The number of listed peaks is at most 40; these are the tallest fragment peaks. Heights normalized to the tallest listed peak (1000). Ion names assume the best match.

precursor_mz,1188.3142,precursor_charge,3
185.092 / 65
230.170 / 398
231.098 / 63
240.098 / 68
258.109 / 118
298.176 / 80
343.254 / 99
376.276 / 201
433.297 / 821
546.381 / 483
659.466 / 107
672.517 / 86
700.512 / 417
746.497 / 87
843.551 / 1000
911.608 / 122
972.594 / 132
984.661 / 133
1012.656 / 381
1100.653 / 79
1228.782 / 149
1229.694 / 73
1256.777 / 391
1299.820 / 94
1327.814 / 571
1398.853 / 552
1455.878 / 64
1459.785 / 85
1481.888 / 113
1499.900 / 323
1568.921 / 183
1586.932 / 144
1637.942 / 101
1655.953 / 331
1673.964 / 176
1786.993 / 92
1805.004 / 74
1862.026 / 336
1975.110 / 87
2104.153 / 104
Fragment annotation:
ion	m/z
y1	376.276
y2	433.297
y3	546.381
y4	659.466
y5	746.497
y6	843.551
y7	972.594
y8	1100.653
y9	1229.694
y11	1459.785
b1	343.254
b2	700.512
b4	911.608
b5	1012.656
b7	1256.777
b8	1327.814
b9	1398.853
b10	1499.900
b11	1586.932
b12	1673.964
b13	1805.004
b14	1862.026
b15	1975.110
b16	2104.153
b10-H2O	1481.888
b11-H2O	1568.921
b12-H2O	1655.953
b13-H2O	1786.993
a2	672.517
a5	984.661
a7	1228.782
a8	1299.820
PS internal	185.092
ET internal	231.098
EQ-H2O internal	240.098
EQ internal	258.109
PSI internal	298.176
whole tag	230.170
First choice: (tmt)-LK(tmt)PNTPFAATSSMGLETEEQEPSIIGK(tmt), 99%
Modifications: a TMT 6/10/11-plex tag on the N-terminus, a TMT 6/10/11-plex tag on K2 and a TMT 6/10/11-plex tag on K27
Explained intensity: 98%
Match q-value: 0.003
Taxon: Homo sapiens
Neutral mass: 3561.921 Da

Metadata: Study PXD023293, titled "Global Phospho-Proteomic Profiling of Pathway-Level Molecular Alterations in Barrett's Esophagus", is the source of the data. The sample was obtained from Homo sapiens. Experimental condition: material: esophageal biopsy; multiplexed: Barrett's esophagus, paired adjacent normal and non-Barrett's control biopsies. Proteins were cut into peptides with trypsin. The peptides were measured on Q Exactive HF-X. Fragment peaks have been charge-reduced to 1+ wherever their charge could be determined.